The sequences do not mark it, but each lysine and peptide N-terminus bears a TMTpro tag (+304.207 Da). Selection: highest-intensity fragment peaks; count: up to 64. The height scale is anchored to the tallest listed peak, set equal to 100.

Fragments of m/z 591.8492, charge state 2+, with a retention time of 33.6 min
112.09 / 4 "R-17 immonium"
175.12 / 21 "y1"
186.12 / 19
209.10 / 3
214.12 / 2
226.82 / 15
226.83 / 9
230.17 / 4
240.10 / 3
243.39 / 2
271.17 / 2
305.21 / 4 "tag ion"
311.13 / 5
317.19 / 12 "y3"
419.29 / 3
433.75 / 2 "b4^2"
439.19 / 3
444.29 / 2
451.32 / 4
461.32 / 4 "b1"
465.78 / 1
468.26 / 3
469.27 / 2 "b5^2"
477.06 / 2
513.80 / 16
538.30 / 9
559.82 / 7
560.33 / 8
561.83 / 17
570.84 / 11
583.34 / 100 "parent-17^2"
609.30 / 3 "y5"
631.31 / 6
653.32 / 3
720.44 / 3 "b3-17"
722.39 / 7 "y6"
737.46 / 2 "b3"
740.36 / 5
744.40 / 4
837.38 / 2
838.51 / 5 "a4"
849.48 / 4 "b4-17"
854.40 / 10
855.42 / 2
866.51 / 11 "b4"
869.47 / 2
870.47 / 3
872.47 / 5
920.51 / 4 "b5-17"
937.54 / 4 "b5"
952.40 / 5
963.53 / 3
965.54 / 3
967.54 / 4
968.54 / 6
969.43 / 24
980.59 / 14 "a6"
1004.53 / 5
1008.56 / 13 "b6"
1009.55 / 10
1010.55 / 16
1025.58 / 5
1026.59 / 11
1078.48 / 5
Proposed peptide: RIYEAAR
Assignment confidence: 98%
Modifications: only the fixed ones
Chemical formula: C46[13C]7H88N14[15N]2O14
Share of listed intensity explained: 43%
Backbone bonds with an ion: 6 of 6
Residues the ladder does not order: none

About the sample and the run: Digested with trypsin. Instrument used: Orbitrap Fusion Lumos.